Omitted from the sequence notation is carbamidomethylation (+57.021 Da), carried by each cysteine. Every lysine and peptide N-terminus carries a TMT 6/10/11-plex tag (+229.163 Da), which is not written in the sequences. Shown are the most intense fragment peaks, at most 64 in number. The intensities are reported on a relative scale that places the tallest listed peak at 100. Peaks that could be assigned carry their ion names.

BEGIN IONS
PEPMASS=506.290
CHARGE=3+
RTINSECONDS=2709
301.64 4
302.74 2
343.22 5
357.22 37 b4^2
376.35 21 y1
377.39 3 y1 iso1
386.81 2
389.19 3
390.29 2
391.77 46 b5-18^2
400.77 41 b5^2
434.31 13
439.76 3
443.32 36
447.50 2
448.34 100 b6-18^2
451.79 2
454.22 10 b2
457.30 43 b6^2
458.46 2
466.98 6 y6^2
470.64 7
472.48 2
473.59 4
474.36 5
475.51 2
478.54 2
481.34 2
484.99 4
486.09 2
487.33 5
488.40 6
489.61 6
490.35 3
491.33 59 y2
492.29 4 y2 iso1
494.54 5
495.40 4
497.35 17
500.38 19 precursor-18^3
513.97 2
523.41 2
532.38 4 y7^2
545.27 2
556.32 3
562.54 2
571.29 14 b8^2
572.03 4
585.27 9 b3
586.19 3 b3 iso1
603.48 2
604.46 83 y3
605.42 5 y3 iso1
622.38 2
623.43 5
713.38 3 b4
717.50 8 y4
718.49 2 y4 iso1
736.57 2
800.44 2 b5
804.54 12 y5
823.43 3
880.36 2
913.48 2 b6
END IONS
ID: SHMQSIIDK - secure, 99%
Theoretical neutral mass: 1515.8485 Da
Cleavages seen: 7 of 8
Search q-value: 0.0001
Order taken from the database: S1-H2

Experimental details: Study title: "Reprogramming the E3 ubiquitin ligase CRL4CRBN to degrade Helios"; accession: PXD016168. The sample comes from Homo sapiens. Sample details: run type: fraction series; strain: Jurkat; material: cells; health: T-cell acute lymphoblastic leukemia cell line; time: 4 hours; tmt channels: vehicle (DMSO) x3, ALV1 1 µM, ALV2 1 µM; fraction: 17. Digestion of the proteins employed trypsin. The instrument was Orbitrap Fusion Lumos, and the fragmentation method was CID. Expect fragment mass errors of up to 0.5 m/z.